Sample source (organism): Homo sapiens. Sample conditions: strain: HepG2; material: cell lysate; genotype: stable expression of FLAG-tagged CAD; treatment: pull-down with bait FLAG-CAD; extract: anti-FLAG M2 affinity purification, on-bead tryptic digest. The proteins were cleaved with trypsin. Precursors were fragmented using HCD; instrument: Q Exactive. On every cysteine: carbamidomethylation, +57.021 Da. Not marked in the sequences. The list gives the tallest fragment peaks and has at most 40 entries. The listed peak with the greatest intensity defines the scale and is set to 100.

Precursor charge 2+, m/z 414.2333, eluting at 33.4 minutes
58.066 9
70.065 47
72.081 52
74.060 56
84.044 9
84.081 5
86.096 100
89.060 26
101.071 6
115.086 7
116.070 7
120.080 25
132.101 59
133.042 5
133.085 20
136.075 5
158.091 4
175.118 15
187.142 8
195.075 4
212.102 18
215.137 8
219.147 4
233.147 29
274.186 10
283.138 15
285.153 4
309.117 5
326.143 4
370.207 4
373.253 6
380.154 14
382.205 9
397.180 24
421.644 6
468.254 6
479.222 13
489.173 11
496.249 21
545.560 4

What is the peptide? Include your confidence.
NPNAVVTL [0.99]

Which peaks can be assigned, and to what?
70.07 (P immonium), 72.08 (V immonium), 74.06 (T immonium), 86.10 (L/I immonium), 132.10 (y1), 195.08 (b2-NH3), 212.10 (b2), 215.14 (y2-H2O), 233.15 (y2), 283.14 (internal PNA), 285.15 (internal NAV), 309.12 (b3-NH3), 326.14 (b3), 380.15 (b4-NH3), 382.21 (internal PNAV), 397.18 (b4), 468.25 (a5), 479.22 (b5-NH3), 496.25 (b5)